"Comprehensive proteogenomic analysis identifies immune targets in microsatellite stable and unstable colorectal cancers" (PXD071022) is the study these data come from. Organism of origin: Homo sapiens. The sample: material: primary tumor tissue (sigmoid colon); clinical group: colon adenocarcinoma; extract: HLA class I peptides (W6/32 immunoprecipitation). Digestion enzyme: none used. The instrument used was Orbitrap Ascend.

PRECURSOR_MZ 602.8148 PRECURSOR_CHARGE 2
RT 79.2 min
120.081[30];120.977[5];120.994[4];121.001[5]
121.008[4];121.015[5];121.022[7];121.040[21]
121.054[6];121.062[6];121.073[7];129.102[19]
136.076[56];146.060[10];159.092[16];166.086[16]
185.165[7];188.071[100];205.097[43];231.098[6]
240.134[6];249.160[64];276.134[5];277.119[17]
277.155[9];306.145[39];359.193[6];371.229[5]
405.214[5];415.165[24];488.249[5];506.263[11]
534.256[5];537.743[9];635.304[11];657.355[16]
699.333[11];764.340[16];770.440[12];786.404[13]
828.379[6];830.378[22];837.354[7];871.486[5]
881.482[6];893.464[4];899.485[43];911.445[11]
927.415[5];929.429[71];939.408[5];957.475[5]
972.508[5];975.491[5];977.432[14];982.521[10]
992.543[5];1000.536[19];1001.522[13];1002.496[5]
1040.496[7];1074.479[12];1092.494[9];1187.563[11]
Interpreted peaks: 205.097 (y(1)) | 899.485 (b(8)) | 306.145 (y(2)) | 1000.536 (b(9)) | 159.092 (Imm-W) | 657.355 (b(6)) | 770.440 (b(7)) | 982.521 (b(9)-H2O) | 240.134 (b(2)-H2O) | 881.482 (b(8)-H2O) | 371.229 (b(3)) | 871.486 (a(8))
Sequence: KEITNALETW
Conf.: near certain
Monoisotopic mass: 1203.6136 Da
Share of listed intensity explained: 23%
Backbone bonds with an ion: 5 of 9
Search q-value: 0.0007
From protein: T-cell surface antigen CD2 (CD2, P06729)
Species: Homo sapiens
Order taken from the database: K1-I3, T4-A6
Probably co-isolated: LYTEKFEEF, 2+, precursor 603.29. Ions: 166.086 (y(1)) | 277.155 (b(2)) | 699.333 (y(5)) | 828.379 (y(6)) | 911.445 (b(7)) | 929.429 (y(7)) | 1040.496 (b(8)) | 1092.494 (y(8))